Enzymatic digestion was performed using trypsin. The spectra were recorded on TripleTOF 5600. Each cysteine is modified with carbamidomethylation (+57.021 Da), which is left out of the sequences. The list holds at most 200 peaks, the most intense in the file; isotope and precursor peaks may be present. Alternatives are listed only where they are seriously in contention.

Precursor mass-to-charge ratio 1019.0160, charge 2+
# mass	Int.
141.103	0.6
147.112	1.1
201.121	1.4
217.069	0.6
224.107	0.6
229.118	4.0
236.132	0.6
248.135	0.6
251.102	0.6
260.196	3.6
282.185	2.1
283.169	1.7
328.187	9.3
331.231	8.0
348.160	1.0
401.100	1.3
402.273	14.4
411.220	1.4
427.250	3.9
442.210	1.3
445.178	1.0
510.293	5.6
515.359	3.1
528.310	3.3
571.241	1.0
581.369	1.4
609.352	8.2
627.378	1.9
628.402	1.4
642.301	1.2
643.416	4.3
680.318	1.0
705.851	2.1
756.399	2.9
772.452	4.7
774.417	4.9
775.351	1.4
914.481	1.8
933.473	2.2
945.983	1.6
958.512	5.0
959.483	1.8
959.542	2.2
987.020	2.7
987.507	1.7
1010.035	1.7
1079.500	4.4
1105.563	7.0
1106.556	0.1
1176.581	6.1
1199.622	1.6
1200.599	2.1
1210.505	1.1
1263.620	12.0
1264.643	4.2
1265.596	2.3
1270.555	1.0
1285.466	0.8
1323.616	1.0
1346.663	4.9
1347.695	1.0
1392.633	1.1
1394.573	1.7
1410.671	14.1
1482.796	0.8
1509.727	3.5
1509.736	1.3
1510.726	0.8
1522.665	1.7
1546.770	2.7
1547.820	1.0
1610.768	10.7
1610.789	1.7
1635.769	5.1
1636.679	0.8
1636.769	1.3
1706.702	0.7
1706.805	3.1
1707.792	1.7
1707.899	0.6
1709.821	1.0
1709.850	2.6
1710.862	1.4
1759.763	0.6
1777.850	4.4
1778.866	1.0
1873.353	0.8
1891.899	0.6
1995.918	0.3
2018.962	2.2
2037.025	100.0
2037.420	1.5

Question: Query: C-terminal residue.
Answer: Lysine, K.

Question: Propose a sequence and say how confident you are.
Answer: DLVVTVM(ox)SAM(ox)GEEQIAALK
Confidence: very high

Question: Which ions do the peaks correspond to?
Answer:
  147.112 y1
  260.196 y2
  331.231 y3
  402.273 y4
  515.359 y5
  643.416 y6
  772.452 y7
  958.512 y9
  1105.563 y10
  1176.581 y11
  1263.620 y12
  1410.671 y13
  1509.727 y14
  1610.768 y15
  1709.850 y16
  229.118 b2
  328.187 b3
  427.250 b4
  528.310 b5
  627.378 b6
  774.417 b7
  1079.500 b10
  1265.596 b12
  1522.665 b14
  1635.769 b15
  1706.805 b16
  1777.850 b17
  1199.622 y12-CH4SO
  1346.663 y13-CH4SO
  1392.633 y13-H2O
  1546.770 y15-CH4SO
  510.293 b5-H2O
  609.352 b6-H2O
  756.399 b7-H2O
  914.481 b9-H2O
  201.121 a2
  987.020 p-CH4SO++
  2037.025 p
  348.160 internal TVM(ox)
  1510.726 y14 isotope
  1636.769 b15 isotope
  1710.862 y16 isotope
  1778.866 b17 isotope

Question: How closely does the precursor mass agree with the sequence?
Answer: The calculated m/z equals 1019.0158; accordingly, the error equals +0.2 ppm.